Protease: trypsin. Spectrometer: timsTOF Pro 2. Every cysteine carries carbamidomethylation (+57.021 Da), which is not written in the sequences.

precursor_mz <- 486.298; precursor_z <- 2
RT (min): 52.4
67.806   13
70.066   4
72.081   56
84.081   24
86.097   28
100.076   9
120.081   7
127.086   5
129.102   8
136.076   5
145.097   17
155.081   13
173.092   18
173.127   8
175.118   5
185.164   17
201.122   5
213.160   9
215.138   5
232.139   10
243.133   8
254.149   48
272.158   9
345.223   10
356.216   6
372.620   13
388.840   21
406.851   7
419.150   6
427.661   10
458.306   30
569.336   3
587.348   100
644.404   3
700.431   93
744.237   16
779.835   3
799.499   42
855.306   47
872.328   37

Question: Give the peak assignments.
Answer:
m/z 175.118: y1 +R
m/z 232.139: y2 +G
m/z 345.223: y3 +I
m/z 458.306: y4 +I
m/z 587.348: y5 +E
m/z 700.431: y6 +I
m/z 799.499: y7 +V
m/z 173.092: b2 +AT
m/z 272.158: b3 +V
m/z 569.336: y5-H2O
m/z 155.081: b2-H2O
m/z 254.149: b3-H2O
m/z 145.097: a2
m/z 173.127: internal TV-CO
m/z 185.164: internal VI-CO
m/z 201.122: internal TV
m/z 213.160: internal VI
m/z 215.138: internal IE-CO
m/z 243.133: internal IE
m/z 356.216: internal IEI
m/z 72.081: immonium V
m/z 86.097: immonium L/I

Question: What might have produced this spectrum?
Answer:
#1 ATVIEIIGR: 0.99

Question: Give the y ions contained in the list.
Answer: y1, y2, y3, y4, y5, y6 and y7.

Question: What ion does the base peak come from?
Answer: The peak at m/z 587.348 comes from y5, that is, the last 5 residues (EIIGR), charge 1+.